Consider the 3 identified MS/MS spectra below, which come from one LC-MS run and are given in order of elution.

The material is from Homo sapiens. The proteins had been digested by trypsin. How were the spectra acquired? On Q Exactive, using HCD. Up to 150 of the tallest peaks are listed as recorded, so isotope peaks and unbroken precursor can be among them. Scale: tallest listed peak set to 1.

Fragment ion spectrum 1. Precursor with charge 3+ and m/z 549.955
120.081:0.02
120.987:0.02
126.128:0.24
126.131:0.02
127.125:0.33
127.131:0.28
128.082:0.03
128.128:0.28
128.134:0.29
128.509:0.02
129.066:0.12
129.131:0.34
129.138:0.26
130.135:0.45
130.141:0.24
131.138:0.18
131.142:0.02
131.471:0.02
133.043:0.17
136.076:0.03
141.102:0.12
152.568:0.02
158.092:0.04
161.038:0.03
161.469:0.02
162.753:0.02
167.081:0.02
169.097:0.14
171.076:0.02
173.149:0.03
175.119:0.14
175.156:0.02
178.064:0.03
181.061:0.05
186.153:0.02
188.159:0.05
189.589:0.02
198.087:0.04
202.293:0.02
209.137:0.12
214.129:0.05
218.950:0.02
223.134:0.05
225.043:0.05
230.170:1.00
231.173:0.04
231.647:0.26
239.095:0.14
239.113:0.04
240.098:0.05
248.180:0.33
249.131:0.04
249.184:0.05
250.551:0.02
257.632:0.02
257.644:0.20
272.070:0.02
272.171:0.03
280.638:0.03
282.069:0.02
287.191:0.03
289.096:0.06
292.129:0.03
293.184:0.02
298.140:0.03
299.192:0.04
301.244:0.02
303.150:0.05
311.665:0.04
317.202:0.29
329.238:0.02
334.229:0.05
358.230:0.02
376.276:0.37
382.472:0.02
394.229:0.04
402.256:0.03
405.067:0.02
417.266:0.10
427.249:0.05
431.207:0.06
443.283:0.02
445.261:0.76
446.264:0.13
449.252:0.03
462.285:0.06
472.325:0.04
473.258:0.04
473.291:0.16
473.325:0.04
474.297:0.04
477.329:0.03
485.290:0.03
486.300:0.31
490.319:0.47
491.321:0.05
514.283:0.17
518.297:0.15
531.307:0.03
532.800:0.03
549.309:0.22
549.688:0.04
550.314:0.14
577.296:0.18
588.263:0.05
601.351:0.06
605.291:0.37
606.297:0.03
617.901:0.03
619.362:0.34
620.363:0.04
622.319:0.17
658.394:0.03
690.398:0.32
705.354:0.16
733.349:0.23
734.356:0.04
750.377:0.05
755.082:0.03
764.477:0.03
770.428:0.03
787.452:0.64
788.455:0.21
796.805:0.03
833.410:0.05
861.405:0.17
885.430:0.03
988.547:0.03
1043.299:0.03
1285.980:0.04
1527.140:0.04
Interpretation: [TMT6plex]-SQC[Carbamidomethyl]QQPAENK[TMT6plex]
ID confidence: confident
Next best: none found
Modifications: a TMT 6/10/11-plex tag on the N-terminus, carbamidomethylation on C3 and a TMT 6/10/11-plex tag on K10
Share of listed intensity explained: 68%
Backbone bonds with an ion: 9 of 9
Taxon: Homo sapiens
Explained peaks: y1 +K[TMT6plex] 376.276; y2 +N 490.319; y3 +E 619.362; y4 +A 690.398; y5 +P 787.452; y5 2+ 394.229; b1 +[TMT6plex]-S 317.202; b2 +Q 445.261; b3 +C[Carbamidomethyl] 605.291; b4 +Q 733.349; b5 +Q 861.405; y2-NH3 473.291; y3-H2O 601.351; y5-NH3 770.428; y6-H2O 2+ 449.252; b2-H2O 427.249; b3-NH3 588.263; a2 417.266; a3 577.296; a4 705.354; a5 833.410; int. PA-CO 141.102; int. PA 169.097; int. QC[Carbamidomethyl] 289.096; int. PAE 298.140; imm(C(cam)) 133.043; intact tag 230.170; reporter 126.128; reporter 126.131; reporter 127.125; reporter 127.131; reporter 128.128; reporter 128.134; reporter 129.131; reporter 129.138; reporter 130.135; reporter 130.141; reporter 131.138; reporter 131.142; intact tag isotope 231.173; b2 isotope 446.264; y2-NH3 isotope 474.297; y2 isotope 491.321; b3 isotope 606.297; y3 isotope 620.363; b4 isotope 734.356; y5 isotope 788.455

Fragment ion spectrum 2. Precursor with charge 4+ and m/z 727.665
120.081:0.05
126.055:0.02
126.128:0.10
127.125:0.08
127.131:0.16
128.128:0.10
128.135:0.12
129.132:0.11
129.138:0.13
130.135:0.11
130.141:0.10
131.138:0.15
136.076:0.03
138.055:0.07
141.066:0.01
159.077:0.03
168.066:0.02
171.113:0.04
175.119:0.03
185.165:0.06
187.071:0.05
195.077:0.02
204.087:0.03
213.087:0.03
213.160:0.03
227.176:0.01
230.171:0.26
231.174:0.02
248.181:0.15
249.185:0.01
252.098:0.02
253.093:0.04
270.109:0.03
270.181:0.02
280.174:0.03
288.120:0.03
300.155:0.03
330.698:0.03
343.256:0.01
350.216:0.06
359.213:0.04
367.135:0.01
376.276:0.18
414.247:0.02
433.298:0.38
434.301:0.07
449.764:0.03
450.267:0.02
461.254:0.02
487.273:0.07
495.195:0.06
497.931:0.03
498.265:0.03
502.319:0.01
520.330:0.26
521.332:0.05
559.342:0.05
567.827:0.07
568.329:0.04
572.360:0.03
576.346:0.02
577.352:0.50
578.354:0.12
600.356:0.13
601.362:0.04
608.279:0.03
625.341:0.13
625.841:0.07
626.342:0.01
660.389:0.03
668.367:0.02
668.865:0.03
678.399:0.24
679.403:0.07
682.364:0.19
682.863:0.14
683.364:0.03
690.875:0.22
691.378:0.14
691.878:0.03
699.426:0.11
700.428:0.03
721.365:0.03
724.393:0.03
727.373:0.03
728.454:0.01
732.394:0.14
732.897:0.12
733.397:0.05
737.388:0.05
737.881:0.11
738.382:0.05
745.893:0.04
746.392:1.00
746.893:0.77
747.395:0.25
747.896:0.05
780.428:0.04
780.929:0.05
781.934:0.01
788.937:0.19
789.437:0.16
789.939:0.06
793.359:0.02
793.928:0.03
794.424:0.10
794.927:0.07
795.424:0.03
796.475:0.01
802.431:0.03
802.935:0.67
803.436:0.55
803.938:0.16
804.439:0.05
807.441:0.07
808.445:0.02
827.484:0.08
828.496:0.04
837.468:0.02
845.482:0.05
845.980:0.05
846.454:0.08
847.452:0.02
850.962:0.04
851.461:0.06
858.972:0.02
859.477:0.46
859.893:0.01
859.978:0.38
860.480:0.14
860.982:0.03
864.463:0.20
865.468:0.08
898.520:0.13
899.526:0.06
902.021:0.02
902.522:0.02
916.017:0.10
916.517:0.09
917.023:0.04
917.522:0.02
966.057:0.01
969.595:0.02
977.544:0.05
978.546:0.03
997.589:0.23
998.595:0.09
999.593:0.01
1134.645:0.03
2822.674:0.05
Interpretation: [TMT6plex]-EQLVQAVHDNQILIVIGETGSGK[TMT6plex] picked at isotope +1
ID confidence: confident
Next best: none found
Modifications: a TMT 6/10/11-plex tag on the N-terminus and a TMT 6/10/11-plex tag on K23
Share of listed intensity explained: 82%
Backbone bonds with an ion: 22 of 22
Taxon: Homo sapiens
Explained peaks: y1 +K[TMT6plex] 376.276; y2 +G 433.298; y3 +S 520.330; y4 +G 577.352; y5 +T 678.399; y6 +E 807.441; y7 +G 864.463; y8 +I 977.544; b1 +[TMT6plex]-E 359.213; b2 +Q 487.273; b3 +L 600.356; b4 +V 699.426; b5 +Q 827.484; b6 +A 898.520; b7 +V 997.589; b8 +H 1134.645; b8 2+ 567.827; b9 2+ +D 625.341; b10 2+ +N 682.364; b11 2+ +Q 746.392; b12 2+ +I 802.935; b13 2+ +L 859.477; b14 2+ +I 916.017; y3-H2O 502.319; y4-H2O 559.342; y4-H2O 2+ 280.174; y5-H2O 660.389; y5-H2O 2+ 330.698; y7-H2O 846.454; b11-H2O 2+ 737.388; b11-NH3 2+ 737.881; b12-H2O 2+ 793.928; b12-NH3 2+ 794.424; b13-NH3 2+ 850.962; a3 572.360; a7 969.595; int. TG-H2O 141.066; int. TG 159.077; int. AV 171.113; int. LV-CO 185.165; int. GE 187.071; int. LV 213.160; int. IL 227.176; int. HD 253.093; int. GET-H2O 270.109; int. VIG 270.181; int. GET 288.120; int. IGE 300.155; int. HDN 367.135; int. HDNQ 495.195; intact tag 230.171; reporter 126.128; reporter 127.125; reporter 127.131; reporter 128.128; reporter 128.135; reporter 129.132; reporter 129.138; reporter 130.135; reporter 130.141; reporter 131.138; intact tag isotope 231.174; y2 isotope 434.301; y3 isotope 521.332; b8 2+ isotope 568.329; y4 isotope 578.354; b3 isotope 601.362; b9 2+ isotope 625.841; b9 2+ 2nd isotope 626.342; y5 isotope 679.403; b10 2+ isotope 682.863; b10 2+ 2nd isotope 683.364; b4 isotope 700.428; b11-NH3 2+ isotope 738.382; b11 2+ isotope 746.893; b11 2+ 2nd isotope 747.395; b11 2+ 3rd isotope 747.896; b12-NH3 2+ isotope 794.927; b12-NH3 2+ 2nd isotope 795.424; b12 2+ isotope 803.436; b12 2+ 2nd isotope 803.938; b12 2+ 3rd isotope 804.439; y6 isotope 808.445; y7-H2O isotope 847.452; b13-NH3 2+ isotope 851.461; b13 2+ isotope 859.978; b13 2+ 2nd isotope 860.480; b13 2+ 3rd isotope 860.982; y7 isotope 865.468; b6 isotope 899.526; b14 2+ isotope 916.517; b14 2+ 2nd isotope 917.023; b14 2+ 3rd isotope 917.522; y8 isotope 978.546; b7 isotope 998.595; b7 2nd isotope 999.593

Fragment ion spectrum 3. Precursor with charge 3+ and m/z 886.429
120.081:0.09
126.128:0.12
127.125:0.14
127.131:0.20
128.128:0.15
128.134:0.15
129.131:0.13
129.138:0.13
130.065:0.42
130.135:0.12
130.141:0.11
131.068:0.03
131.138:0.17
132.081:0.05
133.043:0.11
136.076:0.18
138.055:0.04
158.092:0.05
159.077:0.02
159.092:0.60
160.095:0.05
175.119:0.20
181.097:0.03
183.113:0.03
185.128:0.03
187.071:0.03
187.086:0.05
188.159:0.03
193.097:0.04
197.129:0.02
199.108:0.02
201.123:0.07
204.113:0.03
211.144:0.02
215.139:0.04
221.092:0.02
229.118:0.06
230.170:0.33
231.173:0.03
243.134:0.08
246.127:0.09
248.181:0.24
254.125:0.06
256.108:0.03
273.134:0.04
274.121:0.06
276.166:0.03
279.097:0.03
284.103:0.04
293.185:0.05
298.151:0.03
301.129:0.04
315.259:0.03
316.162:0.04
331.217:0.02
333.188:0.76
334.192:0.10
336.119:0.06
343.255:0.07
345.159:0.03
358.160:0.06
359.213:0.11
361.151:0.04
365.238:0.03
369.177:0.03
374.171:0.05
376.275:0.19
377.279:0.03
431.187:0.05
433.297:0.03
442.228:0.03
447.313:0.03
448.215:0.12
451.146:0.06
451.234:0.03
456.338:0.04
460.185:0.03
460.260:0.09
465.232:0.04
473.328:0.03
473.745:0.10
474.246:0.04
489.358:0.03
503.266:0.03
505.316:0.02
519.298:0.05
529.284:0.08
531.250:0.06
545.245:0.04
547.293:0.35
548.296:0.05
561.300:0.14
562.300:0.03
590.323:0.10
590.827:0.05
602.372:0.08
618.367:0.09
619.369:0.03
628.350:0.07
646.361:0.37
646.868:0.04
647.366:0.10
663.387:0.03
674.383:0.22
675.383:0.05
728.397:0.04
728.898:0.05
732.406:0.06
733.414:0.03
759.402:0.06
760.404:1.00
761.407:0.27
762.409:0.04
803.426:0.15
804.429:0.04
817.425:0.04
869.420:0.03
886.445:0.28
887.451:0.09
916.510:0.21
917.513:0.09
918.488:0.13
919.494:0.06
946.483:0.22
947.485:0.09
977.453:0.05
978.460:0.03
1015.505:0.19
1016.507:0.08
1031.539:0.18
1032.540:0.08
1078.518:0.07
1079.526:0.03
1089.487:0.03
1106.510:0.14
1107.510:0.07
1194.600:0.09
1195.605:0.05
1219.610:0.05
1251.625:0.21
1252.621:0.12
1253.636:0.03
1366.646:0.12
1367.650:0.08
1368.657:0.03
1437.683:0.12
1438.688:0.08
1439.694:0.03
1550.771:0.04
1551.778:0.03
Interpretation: [TMT6plex]-ETSVNWC[Carbamidomethyl]LADGYDLEILDGTR picked at isotope +1
ID confidence: confident
Next best: none found
Modifications: a TMT 6/10/11-plex tag on the N-terminus and carbamidomethylation on C7
Share of listed intensity explained: 75%
Backbone bonds with an ion: 20 of 20
Taxon: Homo sapiens
Explained peaks: y1 +R 175.119; y2 +T 276.166; y3 +G 333.188; y4 +D 448.215; y5 +L 561.300; y6 +I 674.383; y7 +E 803.426; y8 +L 916.510; y9 +D 1031.539; y10 +Y 1194.600; y11 +G 1251.625; y12 +D 1366.646; y13 +A 1437.683; y14 +L 1550.771; b1 +[TMT6plex]-E 359.213; b2 +T 460.260; b3 +S 547.293; b4 +V 646.361; b5 +N 760.404; b6 +W 946.483; b7 +C[Carbamidomethyl] 1106.510; y1-NH3 158.092; y3-NH3 316.162; y4-NH3 431.187; b3-H2O 529.284; b4-H2O 628.350; b7-NH3 1089.487; a1 331.217; a3 519.298; a4 618.367; a5 732.406; a6 918.488; a7 1078.518; int. GT 159.077; int. LA 185.128; int. AD 187.071; int. GY-CO 193.097; int. DL-CO 201.123; int. LE-CO 215.139; int. GY 221.092; int. DL 229.118; int. LE 243.134; int. C[Carbamidomethyl]L-CO 246.127; int. NW-CO 273.134; int. C[Carbamidomethyl]L 274.121; int. YD 279.097; int. NW 301.129; int. DGY 336.119; int. C[Carbamidomethyl]LA 345.159; int. DLE 358.160; int. DGYD 451.146; int. C[Carbamidomethyl]LAD 460.185; imm(C(cam)) 133.043; imm(Y) 136.076; imm(W) 159.092; intact tag 230.170; reporter 126.128; reporter 127.125; reporter 127.131; reporter 128.128; reporter 128.134; reporter 129.131; reporter 129.138; reporter 130.135; reporter 130.141; reporter 131.138; imm(W) isotope 160.095; intact tag isotope 231.173; y3 isotope 334.192; b3 isotope 548.296; y5 isotope 562.300; a4 isotope 619.369; b4 isotope 647.366; y6 isotope 675.383; a5 isotope 733.414; b5 isotope 761.407; b5 2nd isotope 762.409; y7 isotope 804.429; y8 isotope 917.513; a6 isotope 919.494; b6 isotope 947.485; y9 isotope 1032.540; a7 isotope 1079.526; b7 isotope 1107.510; y10 isotope 1195.605; y11 isotope 1252.621; y12 isotope 1367.650; y12 2nd isotope 1368.657; y13 isotope 1438.688; y13 2nd isotope 1439.694; y14 isotope 1551.778